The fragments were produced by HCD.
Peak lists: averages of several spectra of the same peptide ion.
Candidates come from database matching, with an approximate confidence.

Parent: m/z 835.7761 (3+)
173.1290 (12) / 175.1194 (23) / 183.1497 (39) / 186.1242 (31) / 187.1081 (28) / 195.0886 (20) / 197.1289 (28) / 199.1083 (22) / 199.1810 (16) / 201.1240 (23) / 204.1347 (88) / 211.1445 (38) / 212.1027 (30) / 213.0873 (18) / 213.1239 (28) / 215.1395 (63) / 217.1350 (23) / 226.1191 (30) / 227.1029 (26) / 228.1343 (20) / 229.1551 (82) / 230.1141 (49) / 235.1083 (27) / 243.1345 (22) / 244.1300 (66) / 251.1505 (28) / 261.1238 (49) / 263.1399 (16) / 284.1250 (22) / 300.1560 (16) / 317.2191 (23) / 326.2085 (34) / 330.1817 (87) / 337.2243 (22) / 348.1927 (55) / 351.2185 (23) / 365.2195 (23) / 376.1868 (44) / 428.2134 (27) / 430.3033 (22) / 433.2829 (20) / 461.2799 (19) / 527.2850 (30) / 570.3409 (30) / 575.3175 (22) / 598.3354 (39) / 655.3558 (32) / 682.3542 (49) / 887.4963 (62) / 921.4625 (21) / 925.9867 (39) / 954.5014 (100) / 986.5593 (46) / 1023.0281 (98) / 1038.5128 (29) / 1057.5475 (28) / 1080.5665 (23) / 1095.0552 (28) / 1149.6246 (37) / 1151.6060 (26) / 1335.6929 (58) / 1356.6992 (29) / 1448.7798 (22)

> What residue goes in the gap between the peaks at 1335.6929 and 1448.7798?
Spacing 113.0869 -> leucine or isoleucine (L/I), residue mass 113.0841.

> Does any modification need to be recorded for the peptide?
No reportable modification.

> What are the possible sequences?
FSIIHGPFSALGEYVADRDLIGK (confidence 99%)

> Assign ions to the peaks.
204.1347,y2 +GK
317.2191,y3 +I
430.3033,y4 +L
351.2185,y6^2+ +RD
887.4963,y8 +AD
986.5593,y9 +V
1149.6246,y10 +Y
575.3175,y10^2+
1335.6929,y12 +GE
1448.7798,y13 +L
925.9867,y17^2+
954.5014,y18^2+ +G
1023.0281,y19^2+ +H
235.1083,b2 +FS
348.1927,b3 +I
461.2799,b4 +I
598.3354,b5 +H
655.3558,b6 +G
1057.5475,b10
1356.6992,b13 +LGE
1038.5128,b19^2+
1095.0552,b20^2+ +L
1151.6060,b21^2+ +I
186.1242,y2-H2O
187.1081,y2-NH3
330.1817,b3-H2O
433.2829,a4
570.3409,a5
173.1290,internal SI-CO
195.0886,internal HG
201.1240,internal SI
251.1505,internal IH
263.1399,internal YV
300.1560,internal LGE

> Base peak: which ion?
The identity of the m/z 954.5014 peak is y18^2+: the last 18 residues (GPFSALGEYVADRDLIGK), charge 2+.

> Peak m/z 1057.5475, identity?
What appears at m/z 1057.5475 is b10, namely the first 10 residues (FSIIHGPFSA), charge 1+.